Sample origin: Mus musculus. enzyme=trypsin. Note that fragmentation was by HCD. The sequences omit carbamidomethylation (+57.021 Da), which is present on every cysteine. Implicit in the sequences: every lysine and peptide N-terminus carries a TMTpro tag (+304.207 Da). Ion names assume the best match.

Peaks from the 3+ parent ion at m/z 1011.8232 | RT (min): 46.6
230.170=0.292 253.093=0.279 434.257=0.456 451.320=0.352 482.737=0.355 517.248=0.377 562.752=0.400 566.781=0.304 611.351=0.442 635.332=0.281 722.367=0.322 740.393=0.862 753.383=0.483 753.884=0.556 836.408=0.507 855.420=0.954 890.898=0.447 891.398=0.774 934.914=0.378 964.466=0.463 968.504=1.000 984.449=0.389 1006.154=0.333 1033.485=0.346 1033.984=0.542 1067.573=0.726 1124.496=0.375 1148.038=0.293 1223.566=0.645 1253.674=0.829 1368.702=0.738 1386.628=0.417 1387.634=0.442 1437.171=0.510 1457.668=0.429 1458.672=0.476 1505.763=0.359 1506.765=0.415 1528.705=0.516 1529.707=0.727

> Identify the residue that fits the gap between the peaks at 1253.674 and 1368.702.
For a gap of 115.028, the match is asparagine (N) with deamidation, with residue mass 115.027.

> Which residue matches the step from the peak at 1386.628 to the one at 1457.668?
Observed 71.040, residue mass 71.037, matched to alanine (A).

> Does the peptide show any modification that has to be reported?
Yes, list deamidation on N13.

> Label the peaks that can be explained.
968.504: y5+
855.420: y4+
740.393: y3+
1253.674: y8+
891.398: b13++ isotope
1368.702: y9+
1529.707: b11+ isotope
1067.573: y6+
1223.566: b8+
753.884: y10++ isotope
1033.984: b16++ isotope
1528.705: b11+
836.408: b5+
753.383: y10++
1458.672: b10+ isotope
964.466: b6+
434.257: b1+
890.898: b13++
611.351: y2+
1387.634: b9+ isotope
1457.668: b10+
1386.628: b9+
1506.765: y10+ isotope
1124.496: b7+
1505.763: y10+
451.320: y1+
1033.485: b16++
1006.154: precursor-NH3+++
722.367: b4+
1148.038: y17-NH3++
635.332: b3+
253.093: HN[Deamidated] internal

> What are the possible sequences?
ESNSNQCVYAAHN[Deamidated]SVVIDECK
ID confidence: 0.99

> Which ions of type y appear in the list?
y1, y2, y3, y4, y5, y6, y8, y9 and y10.

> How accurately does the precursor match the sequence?
From the calculated m/z, 1011.8228, an error of +0.4 ppm follows.

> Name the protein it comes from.
Excitatory amino acid transporter 2 (Slc1a2, P43006), residues 529 to 549; number of other genes with the same peptide: 1.